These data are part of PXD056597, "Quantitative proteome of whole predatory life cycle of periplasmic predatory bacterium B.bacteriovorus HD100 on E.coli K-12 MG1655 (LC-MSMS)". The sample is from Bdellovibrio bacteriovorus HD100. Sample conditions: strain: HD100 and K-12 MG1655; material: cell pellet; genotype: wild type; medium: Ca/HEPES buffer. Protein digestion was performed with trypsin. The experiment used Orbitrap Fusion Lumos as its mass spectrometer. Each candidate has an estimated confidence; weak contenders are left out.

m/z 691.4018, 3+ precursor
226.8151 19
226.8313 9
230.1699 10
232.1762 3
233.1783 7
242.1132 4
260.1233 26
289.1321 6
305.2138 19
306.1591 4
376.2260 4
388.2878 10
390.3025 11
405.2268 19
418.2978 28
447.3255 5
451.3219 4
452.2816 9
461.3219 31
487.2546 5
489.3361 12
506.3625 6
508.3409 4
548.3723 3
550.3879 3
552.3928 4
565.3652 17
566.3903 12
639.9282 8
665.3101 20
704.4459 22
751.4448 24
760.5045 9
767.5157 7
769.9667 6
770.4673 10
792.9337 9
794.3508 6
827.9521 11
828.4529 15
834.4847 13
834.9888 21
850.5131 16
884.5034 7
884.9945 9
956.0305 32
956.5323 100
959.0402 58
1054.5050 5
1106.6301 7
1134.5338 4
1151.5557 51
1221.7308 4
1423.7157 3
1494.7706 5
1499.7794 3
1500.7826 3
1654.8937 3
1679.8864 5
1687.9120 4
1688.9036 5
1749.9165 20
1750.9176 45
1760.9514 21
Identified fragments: 306.1591 (y2), 405.2268 (y3), 665.3101 (y5), 794.3508 (y6), 1054.5050 (y8), 1151.5557 (y9), 1654.8937 (y11), 827.9521 (y11++), 418.2978 (b1), 489.3361 (b2), 461.3219 (b3++), 566.3903 (b5++), 639.9282 (b6++), 704.4459 (b7++), 769.9667 (b8++), 834.4847 (b9++), 289.1321 (y2-NH3), 1134.5338 (y9-NH3), 390.3025 (a1), 487.2546 (PLFE internal), 305.2138 (cleaved tag), 770.4673 (b8++ M+1), 828.4529 (y11++ M+1), 834.9888 (b9++ M+1)
Interpretation: (+304.21)-LAK(+304.21)PLFEMEVMR, firm, 99%
Modified residues: a TMTpro tag on the N-terminus and a TMTpro tag on K3; Molecular formula: C82[13C]14H160N18[15N]4O23S2; Theoretical neutral mass: 2071.1819 Da; Protein: Probable short-chain dehydrogenase (Bd3130, Q6MIM4); Taxon: Bdellovibrio bacteriovorus; Measured neutral mass: 2071.184 Da; Stretches of unproven order: M11-R12